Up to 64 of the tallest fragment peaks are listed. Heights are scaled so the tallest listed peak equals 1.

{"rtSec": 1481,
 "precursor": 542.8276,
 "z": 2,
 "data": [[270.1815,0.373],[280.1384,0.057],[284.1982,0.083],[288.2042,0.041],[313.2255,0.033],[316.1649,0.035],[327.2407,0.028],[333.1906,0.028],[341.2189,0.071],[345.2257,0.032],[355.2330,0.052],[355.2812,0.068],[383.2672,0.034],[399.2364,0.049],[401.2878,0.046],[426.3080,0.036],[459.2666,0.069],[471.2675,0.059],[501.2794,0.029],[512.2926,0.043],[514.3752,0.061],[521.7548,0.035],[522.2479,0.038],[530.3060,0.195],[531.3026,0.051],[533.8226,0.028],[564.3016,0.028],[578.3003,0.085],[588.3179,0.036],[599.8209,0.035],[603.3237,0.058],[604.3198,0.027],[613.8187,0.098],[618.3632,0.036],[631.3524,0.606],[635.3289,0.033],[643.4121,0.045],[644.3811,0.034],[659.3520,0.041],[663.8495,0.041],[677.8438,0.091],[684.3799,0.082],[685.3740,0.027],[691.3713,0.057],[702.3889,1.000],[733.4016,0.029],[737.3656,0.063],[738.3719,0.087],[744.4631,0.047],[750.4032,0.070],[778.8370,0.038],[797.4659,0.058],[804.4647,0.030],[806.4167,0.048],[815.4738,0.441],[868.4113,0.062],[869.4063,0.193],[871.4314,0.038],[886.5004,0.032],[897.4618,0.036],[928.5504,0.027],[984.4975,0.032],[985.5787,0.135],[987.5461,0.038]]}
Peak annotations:
  345.2257 y3 +IGR
  459.2666 y4 +N
  530.3060 y5 +A
  631.3524 y6 +T
  702.3889 y7 +A
  815.4738 y8 +L
  928.5504 y9 +L
  985.5787 y10 +G
  270.1815 b3 +VGL
  383.2672 b4 +L
  684.3799 y7-H2O
  797.4659 y8-H2O
  399.2364 y8-H2O^2
  533.8226 precursor-H2O^2
  284.1982 internal-GLL
  355.2330 internal-GLLA
Best match: VGLLATANIGR (0.99)
Formula: C47H85N15O14; Monoisotopic mass: 1083.6400 Da; Error: +0.6 ppm; Intensity explained: 58%; Bonds covered: 8 of 10; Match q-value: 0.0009; Protein: Peptidyl-prolyl cis-trans isomerase (MXAN_3764, Q1D5X7); Protein positions: 123-133; Organism: Myxococcus xanthus; Precursor neutral mass: 1083.641 Da; Order not shown by the fragments: I9-R11

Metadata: Derived from Myxococcus xanthus DK 1622. Conditions of this sample: strain: DK1622 background; material: cells. Cleavage enzyme: trypsin. Acquired on Orbitrap Exploris 480 with HCD.